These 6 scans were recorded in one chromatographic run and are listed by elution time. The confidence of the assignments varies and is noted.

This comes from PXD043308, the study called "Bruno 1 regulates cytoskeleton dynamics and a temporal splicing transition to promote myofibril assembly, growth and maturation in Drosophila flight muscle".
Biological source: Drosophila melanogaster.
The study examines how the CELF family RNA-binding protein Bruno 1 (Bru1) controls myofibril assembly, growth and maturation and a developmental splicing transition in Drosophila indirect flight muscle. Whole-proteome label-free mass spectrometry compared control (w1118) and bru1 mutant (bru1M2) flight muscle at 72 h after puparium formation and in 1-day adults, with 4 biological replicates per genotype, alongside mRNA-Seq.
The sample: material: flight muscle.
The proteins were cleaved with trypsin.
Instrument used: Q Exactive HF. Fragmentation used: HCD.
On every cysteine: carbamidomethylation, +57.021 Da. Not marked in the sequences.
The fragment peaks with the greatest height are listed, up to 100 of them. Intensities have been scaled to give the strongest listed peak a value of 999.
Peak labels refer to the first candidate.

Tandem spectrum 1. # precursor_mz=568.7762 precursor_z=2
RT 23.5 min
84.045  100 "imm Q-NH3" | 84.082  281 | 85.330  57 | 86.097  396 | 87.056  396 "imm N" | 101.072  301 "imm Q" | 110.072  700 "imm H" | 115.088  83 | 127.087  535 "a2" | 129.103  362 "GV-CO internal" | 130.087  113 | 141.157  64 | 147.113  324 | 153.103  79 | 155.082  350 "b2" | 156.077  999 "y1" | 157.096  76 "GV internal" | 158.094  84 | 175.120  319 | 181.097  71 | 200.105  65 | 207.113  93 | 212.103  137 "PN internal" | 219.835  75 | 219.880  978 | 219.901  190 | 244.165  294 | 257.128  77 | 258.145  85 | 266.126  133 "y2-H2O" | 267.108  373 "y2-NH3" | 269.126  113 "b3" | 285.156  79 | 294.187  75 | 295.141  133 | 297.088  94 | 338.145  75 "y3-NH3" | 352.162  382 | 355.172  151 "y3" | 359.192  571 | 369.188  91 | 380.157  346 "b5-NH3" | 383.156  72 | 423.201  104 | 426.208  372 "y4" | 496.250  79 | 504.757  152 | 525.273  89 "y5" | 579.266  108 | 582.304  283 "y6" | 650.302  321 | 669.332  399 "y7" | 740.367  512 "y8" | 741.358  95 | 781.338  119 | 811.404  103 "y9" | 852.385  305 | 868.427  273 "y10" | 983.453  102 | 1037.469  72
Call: GPNGAASGVAAQH, 99%
Calculated mass: 1135.5370 Da; Precursor mass error: +0.7 ppm; Bonds covered: 10 of 12; Peptide ends: one end was not made by the enzyme

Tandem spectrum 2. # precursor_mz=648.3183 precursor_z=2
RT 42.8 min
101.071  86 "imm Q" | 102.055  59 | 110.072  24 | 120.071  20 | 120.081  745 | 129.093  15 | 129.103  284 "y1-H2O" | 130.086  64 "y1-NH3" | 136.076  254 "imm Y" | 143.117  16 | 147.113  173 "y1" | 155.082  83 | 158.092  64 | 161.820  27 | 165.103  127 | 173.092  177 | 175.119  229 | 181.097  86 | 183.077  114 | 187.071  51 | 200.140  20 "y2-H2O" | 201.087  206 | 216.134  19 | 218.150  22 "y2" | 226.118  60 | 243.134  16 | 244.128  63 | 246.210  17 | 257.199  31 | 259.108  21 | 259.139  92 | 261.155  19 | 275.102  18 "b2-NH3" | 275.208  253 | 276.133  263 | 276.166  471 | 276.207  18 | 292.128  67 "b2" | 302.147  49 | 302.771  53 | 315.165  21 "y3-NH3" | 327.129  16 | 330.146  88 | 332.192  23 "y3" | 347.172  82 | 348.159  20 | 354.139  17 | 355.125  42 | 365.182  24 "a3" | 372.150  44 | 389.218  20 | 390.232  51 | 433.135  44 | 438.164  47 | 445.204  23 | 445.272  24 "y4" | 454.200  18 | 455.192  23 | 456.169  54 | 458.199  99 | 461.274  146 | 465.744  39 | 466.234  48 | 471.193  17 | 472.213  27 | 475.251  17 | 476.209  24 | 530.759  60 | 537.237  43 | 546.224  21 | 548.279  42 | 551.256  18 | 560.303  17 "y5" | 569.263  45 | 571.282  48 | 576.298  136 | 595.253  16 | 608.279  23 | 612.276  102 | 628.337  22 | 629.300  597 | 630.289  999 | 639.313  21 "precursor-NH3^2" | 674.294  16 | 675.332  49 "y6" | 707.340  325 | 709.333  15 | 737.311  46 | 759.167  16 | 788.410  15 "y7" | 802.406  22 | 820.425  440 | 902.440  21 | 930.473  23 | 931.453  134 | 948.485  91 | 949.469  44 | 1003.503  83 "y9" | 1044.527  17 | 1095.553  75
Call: YQTNLDDLNAK as its M+1 isotope, 90%
Calculated mass: 1293.6201 Da; Bonds covered: 8 of 10

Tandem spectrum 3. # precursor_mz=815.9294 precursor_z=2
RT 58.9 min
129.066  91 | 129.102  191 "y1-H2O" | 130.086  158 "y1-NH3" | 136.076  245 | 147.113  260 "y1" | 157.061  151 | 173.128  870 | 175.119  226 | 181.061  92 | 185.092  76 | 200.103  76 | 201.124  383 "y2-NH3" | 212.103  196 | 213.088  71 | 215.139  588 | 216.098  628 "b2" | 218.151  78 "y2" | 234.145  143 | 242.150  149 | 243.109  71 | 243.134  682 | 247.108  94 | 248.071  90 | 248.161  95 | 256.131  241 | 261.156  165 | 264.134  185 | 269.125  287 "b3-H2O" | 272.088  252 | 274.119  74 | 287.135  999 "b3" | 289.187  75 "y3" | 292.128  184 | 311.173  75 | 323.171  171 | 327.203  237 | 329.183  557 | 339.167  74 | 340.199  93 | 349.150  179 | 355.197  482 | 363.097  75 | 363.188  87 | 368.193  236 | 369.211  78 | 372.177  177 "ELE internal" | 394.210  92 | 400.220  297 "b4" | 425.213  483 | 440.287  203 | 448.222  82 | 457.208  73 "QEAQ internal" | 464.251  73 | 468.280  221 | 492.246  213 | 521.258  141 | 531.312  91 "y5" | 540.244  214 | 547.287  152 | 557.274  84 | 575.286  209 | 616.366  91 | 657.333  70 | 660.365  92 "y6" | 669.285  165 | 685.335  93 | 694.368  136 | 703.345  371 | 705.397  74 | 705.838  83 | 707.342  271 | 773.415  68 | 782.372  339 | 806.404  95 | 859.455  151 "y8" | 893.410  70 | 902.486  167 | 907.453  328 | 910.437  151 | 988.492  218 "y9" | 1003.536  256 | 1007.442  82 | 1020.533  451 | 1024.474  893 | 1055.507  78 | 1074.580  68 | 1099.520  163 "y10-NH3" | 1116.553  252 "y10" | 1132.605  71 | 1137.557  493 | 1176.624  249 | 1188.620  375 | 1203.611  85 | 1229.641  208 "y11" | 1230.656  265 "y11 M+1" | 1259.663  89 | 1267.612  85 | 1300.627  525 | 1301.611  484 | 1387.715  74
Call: SQALLQEAQELEAAK as its M+2 isotope, 99%
Calculated mass: 1627.8417 Da; Bonds covered: 11 of 14

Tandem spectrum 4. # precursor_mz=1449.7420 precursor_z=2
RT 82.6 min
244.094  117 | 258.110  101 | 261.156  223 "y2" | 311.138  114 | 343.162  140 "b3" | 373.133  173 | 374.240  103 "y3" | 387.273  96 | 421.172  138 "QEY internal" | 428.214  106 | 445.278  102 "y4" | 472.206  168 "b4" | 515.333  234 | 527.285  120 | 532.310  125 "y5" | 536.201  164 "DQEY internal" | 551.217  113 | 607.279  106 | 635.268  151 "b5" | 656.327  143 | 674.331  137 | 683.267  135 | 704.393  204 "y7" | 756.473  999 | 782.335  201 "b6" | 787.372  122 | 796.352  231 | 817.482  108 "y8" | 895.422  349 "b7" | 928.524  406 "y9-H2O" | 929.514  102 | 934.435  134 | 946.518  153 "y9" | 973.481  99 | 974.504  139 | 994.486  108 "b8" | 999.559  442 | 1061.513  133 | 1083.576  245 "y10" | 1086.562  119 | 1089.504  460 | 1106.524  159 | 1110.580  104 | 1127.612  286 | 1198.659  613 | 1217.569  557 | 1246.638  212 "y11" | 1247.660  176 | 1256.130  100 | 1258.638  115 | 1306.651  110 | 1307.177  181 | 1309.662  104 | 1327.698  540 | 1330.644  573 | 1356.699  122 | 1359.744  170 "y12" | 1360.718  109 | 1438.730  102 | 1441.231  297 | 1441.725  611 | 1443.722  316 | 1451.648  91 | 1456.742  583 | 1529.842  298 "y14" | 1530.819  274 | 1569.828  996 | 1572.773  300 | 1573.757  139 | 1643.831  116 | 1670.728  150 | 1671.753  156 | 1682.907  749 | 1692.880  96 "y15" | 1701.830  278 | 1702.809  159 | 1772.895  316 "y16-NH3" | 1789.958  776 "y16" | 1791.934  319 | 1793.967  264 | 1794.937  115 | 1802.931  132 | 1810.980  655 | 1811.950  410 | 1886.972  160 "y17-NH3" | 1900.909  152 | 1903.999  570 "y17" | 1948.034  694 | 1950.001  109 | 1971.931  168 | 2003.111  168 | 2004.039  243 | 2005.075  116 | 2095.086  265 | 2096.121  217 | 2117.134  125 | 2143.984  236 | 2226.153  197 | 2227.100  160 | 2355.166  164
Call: VDQEYFLVNPYGLLYHEITASALNK as its M+1 isotope, 98%
Calculated mass: 2896.4647 Da; Bonds covered: 19 of 24

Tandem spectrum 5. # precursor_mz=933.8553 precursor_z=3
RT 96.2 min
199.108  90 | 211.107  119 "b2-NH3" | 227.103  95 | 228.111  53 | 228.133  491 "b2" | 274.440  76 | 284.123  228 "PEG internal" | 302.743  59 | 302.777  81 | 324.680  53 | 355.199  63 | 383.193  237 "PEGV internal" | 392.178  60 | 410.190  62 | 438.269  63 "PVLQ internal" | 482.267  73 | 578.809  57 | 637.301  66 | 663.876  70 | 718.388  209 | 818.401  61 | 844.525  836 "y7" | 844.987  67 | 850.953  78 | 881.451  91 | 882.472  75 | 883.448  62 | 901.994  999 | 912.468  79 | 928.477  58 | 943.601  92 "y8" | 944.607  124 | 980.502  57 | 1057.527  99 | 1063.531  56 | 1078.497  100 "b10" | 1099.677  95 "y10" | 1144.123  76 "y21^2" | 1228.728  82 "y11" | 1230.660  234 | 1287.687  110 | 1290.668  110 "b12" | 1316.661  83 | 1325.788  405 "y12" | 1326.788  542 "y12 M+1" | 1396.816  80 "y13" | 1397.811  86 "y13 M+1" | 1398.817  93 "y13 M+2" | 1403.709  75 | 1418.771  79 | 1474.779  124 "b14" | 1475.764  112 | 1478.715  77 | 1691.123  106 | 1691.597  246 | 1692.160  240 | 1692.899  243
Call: VQLTAGDELEVLIAPEGVVPVLQFLK with a sodium ion in place of a proton (+21.982 Da) (unlocalised), 40%

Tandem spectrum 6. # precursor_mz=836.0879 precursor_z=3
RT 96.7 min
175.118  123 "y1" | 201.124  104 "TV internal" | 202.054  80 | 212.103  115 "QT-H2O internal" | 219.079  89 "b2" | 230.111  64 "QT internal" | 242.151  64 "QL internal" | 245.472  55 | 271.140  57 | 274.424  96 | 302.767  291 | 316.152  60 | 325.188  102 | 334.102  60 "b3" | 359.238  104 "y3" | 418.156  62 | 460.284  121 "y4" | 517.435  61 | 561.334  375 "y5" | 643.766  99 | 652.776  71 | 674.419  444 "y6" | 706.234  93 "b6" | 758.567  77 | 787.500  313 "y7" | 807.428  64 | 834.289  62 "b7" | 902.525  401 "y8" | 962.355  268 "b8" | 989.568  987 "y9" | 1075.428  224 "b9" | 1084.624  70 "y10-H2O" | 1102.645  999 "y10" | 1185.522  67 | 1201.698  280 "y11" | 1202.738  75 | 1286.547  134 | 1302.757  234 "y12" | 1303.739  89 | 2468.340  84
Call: AM[+15.9949]DQDEQQLQTVISDILTTALR as its M+1 isotope, 99%
Calculated mass: 2504.2428 Da; Bonds covered: 17 of 21